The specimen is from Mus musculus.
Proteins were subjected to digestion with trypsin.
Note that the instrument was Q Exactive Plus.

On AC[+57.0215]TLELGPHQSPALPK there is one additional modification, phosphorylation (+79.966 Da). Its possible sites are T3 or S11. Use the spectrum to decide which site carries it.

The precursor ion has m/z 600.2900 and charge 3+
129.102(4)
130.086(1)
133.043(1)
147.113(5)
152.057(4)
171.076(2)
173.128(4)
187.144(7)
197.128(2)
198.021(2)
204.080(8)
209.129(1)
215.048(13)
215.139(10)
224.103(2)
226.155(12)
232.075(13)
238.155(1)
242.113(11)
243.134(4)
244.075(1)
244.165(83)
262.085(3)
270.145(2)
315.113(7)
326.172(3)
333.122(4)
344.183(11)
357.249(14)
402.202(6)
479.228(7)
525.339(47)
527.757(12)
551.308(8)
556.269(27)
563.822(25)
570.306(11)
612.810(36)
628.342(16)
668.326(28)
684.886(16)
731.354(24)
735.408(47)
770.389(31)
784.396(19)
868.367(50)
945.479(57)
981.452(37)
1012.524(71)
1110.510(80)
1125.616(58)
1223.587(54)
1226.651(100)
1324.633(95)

The modification must be on S11, not on T3, to fit y9++ at 527.757, y10++ at 556.269 and y11++ at 612.810. The modification lies on S11, hence AC[+57.0215]TLELGPHQS[+79.9663]PALPK.

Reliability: confident, 99%
Fragment annotation:
| m/z | ion |
|---|---|
| 129.102 | y1-H2O |
| 130.086 | y1-NH3 |
| 133.043 | imm C(cam) |
| 147.113 | y1 |
| 204.080 | a2 |
| 226.155 | y2-H2O |
| 232.075 | b2 |
| 244.165 | y2 |
| 315.113 | b3-H2O |
| 326.172 | internal-TLE-H2O |
| 333.122 | b3 |
| 344.183 | internal-TLE |
| 357.249 | y3 |
| 479.228 | y8++ |
| 525.339 | y5 |
| 527.757 | y9++ |
| 556.269 | y10++ |
| 563.822 | y11-H3PO4++ |
| 612.810 | y11++ |
| 628.342 | y12-H3PO4++ |
| 668.326 | y12-H2O++ |
| 684.886 | y13-H3PO4++ |
| 735.408 | y14-H3PO4++ |
| 784.396 | y14++ |